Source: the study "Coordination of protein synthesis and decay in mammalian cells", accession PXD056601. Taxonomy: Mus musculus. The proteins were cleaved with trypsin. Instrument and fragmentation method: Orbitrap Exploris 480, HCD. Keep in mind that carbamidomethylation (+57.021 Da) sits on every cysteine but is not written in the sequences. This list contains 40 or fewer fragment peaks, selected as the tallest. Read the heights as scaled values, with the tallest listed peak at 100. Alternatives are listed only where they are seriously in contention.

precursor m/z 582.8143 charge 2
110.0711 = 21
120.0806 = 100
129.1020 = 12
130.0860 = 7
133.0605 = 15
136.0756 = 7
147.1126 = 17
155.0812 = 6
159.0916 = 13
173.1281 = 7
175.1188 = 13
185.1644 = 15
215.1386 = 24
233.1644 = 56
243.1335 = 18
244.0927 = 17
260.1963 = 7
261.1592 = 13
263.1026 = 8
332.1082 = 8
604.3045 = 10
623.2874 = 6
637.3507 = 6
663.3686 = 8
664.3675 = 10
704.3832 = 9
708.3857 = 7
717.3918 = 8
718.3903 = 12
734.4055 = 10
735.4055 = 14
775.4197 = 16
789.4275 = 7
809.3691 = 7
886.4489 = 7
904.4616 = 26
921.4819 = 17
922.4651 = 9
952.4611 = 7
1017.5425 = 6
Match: FLQ[Deamidated]ASEDLLK [99%]
Mods: deamidation on Q3
Elemental formula: C53H85N11O18
Calculated monoisotopic mass: 1163.6074 Da
Explained intensity: 56%
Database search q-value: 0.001
Measured neutral mass: 1163.614 Da
Peak assignments: imm F = 120.0806; a2+ = 233.1644; y8+ = 904.4616; int LQ[Deamidated]-CO = 215.1386; int LQ[Deamidated] = 243.1335; y1+ = 147.1126; y7+ = 775.4197; b2+ = 261.1592; y1-H2O+ = 129.1020; y6+ = 704.3832; int SED = 332.1082; y8-H2O+ = 886.4489; y1-NH3+ = 130.0860; y2+ = 260.1963; y9+ = 1017.5425